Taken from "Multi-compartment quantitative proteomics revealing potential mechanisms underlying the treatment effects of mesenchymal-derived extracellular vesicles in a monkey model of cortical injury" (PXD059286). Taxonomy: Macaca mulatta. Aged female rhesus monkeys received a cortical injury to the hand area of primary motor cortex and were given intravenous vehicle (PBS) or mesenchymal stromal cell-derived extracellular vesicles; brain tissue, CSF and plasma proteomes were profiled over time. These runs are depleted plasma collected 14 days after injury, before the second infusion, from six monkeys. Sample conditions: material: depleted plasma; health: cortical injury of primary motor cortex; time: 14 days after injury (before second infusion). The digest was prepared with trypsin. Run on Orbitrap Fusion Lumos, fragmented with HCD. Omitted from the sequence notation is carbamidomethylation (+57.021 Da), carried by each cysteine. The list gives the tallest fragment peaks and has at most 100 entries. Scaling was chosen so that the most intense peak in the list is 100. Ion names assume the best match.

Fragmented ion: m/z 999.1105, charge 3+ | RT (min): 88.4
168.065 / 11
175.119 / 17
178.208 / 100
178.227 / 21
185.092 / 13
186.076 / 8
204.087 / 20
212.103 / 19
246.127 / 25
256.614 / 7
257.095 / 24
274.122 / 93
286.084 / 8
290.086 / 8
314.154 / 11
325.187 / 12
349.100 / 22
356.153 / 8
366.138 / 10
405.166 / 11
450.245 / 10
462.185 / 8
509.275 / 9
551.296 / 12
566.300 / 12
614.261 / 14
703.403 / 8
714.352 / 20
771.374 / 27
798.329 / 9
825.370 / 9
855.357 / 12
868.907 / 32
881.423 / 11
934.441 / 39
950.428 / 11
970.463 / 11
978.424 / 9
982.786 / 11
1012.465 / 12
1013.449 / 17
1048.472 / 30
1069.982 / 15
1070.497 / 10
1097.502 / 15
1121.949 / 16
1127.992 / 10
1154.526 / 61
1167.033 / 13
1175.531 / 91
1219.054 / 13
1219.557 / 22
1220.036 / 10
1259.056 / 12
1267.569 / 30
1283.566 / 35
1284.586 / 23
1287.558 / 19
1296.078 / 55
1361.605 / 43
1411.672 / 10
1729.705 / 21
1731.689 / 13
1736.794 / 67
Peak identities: 175.119: y1+, 450.245: y4+, 551.296: y5+, 714.352: y6+, 771.374: y7+, 934.441: y8+, 1097.502: y9+, 1154.526: y10+, 1283.566: y11+, 1411.672: y12+, 1736.794: y15+, 868.907: y15++, 1013.449: y17++, 1069.982: y18++, 1175.531: y20++, 1219.054: y21++, 1267.569: y22++, 1296.078: y23++, 1361.605: y24++, 274.122: b2+, 405.166: b3+, 462.185: b4+, 970.463: b9+, 1167.033: y20-NH3++, 1259.056: y22-NH3++, 1287.558: y23-NH3++, 246.127: a2+, 185.092: internal PS, 212.103: internal PN, 325.187: internal PNL, 349.100: internal CMG, 509.275: internal PSPNL, 614.261: internal PNLCE, 1219.557: y21++ isotope
Best candidate: LCMGPSPNLCEPNNKEGYYGYTGAFR (0.99)
PTMs: only the fixed ones
Monoisotopic mass: 2994.3099 Da
Error: -0.1 ppm
Bonds covered: 18 of 25
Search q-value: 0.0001